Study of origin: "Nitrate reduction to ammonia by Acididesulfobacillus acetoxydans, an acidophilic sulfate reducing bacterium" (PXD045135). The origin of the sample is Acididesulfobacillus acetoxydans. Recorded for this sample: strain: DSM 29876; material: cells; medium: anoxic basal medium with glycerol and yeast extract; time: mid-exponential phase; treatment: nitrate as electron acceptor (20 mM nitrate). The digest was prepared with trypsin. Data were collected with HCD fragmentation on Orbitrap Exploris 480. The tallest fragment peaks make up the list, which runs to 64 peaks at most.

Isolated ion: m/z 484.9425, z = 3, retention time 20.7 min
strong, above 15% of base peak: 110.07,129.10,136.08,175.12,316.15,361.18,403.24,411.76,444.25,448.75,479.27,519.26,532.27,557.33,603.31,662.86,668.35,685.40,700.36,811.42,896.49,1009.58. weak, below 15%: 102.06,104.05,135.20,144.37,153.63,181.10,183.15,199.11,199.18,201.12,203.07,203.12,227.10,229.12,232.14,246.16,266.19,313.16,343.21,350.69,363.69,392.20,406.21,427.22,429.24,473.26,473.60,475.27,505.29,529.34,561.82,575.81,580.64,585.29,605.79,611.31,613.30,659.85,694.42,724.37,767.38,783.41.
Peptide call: KSDLILT(-h2o)PAEVER
Assignment confidence: 90%
Could also be: -
Chemical formula: C64H109N17O21 | Monoisotopic mass: 1451.7984 Da | Error: +5.0 ppm | Intensity explained: 52% | Bonds covered: 9 of 12 | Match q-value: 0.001
Labelled peaks: 175.12 (y1), 532.27 (y4), 603.31 (y5), 700.36 (y6), 350.69 (y6(2+)), 783.41 (y7), 392.20 (y7(2+)), 896.49 (y8), 448.75 (y8(2+)), 1009.58 (y9), 505.29 (y9(2+)), 561.82 (y10(2+)), 662.86 (y12(2+)), 444.25 (b4), 557.33 (b5), 199.11 (b2-NH3), 313.16 (b3-H2O), 427.22 (b4-NH3), 529.34 (a5), 479.27 (p-NH3(3+)), 181.10 (int T(-h2o)P), 201.12 (int DL-CO), 203.07 (int SD), 229.12 (int DL), 316.15 (int SDL), 429.24 (int SDLI), 102.06 (immonium E)